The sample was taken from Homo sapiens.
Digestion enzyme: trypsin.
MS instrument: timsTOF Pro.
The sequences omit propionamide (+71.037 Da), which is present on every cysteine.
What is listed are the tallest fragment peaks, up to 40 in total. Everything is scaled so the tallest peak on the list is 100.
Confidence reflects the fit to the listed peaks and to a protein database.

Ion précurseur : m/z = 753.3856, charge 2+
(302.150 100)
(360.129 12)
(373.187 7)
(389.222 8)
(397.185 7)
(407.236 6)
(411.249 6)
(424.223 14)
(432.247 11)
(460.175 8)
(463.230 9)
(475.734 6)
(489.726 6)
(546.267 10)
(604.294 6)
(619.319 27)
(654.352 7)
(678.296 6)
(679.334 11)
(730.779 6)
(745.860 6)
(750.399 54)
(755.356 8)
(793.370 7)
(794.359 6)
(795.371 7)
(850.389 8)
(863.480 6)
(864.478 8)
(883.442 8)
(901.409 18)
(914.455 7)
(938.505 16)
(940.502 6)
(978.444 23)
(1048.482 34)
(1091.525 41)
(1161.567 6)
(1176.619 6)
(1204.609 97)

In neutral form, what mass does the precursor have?
The neutral mass is 1504.757 Da, from (m/z − 1.00728) × 2.

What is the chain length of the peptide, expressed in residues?
13 amino acid residues.

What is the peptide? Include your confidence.
HEPVGVCGQIIPW, probability 99%

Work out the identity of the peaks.
302.150 y2 | 1204.609 b11 | 1091.525 b10 | 619.319 b6 | 978.444 b9 | 546.267 b10(2+) | 463.230 b4 | 850.389 b8 | 397.185 b7(2+) | 793.370 b7 | 489.726 b9(2+) | 1176.619 a11

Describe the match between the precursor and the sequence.
Compared with the calculated m/z (753.3821), the error amounts to +4.6 ppm.

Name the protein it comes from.
Aldehyde dehydrogenase X, mitochondrial (ALDH1B1, P30837), residues 173 to 185; it is shared, with other genes numbering 1.

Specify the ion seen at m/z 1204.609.
m/z 1204.609 is due to b11, that is, the first 11 residues (HEPVGVCGQII), charge 1+.